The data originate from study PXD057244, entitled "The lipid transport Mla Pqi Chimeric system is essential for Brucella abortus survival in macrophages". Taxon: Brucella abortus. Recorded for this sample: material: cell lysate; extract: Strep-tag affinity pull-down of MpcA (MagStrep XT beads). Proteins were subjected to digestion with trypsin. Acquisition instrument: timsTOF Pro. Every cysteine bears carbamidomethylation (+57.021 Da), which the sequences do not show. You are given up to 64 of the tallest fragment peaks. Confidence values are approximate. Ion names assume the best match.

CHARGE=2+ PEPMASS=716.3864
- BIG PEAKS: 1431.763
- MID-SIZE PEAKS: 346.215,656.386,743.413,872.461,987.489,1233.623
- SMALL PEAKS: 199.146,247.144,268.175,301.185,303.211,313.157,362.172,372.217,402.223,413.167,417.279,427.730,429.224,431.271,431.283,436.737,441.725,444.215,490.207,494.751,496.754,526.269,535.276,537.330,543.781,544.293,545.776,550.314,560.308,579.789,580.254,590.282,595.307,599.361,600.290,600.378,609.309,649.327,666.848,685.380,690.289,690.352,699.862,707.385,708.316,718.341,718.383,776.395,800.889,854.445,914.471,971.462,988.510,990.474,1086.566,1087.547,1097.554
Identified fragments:
mz,ion
303.211,y2 +KR
431.271,y3 +Q
599.361,y5 +PA
656.386,y6 +G
743.413,y7 +S
372.217,y7++
872.461,y8 +E
436.737,y8++
987.489,y9 +D
1086.566,y10 +V
543.781,y10++
1233.623,y11 +F
666.848,y12++ +V
199.146,b2 +VV
346.215,b3 +F
560.308,b5 +VD
776.395,b7 +ES
854.445,y8-H2O
427.730,y8-H2O++
535.276,y10-NH3++
707.385,p-H2O++
1431.763,p
247.144,internal VF
362.172,internal FVD
Peptide matches: {"VVFVDESGPAQKR": "99%"}
Mods: none
Theoretical neutral mass: 1430.7518 Da
Mass error: +4.5 ppm
Intensity explained: 78%
Backbone bonds with an ion: 10 of 12
Protein's organism: Brucella abortus
Measured neutral mass: 1430.758 Da
Order not shown by the fragments: P9-A10, K12-R13